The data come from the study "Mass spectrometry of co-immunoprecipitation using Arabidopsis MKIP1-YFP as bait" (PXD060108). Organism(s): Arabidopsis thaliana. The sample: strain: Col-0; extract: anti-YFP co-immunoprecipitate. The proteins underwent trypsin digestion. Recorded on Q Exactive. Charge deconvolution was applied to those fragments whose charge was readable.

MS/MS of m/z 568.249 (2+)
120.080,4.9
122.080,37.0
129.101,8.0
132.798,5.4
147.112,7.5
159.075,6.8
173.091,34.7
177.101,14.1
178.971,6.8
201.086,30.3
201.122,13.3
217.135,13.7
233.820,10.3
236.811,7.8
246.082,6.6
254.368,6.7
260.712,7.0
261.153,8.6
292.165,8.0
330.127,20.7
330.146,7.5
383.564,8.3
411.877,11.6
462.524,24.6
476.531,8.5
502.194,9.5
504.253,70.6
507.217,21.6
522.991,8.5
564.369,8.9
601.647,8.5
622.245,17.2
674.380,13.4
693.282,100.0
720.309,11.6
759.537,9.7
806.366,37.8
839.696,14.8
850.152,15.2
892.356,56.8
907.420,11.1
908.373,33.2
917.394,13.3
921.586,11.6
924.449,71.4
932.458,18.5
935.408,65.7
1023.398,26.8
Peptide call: AEEIADDMNK (prob. 99%)
Bonds covered: 7 of 9
Neutral mass: 1134.483 Da
Order not shown by the fragments: A1-E2, D7-M8
Identified fragments: y1-18 129.101; y1 147.112; a2 173.091; b2 201.086; y2 261.153; b3 330.127; y4 507.217; y5 622.245; y6 693.282; y7 806.366; y8-18 917.394; y8 935.408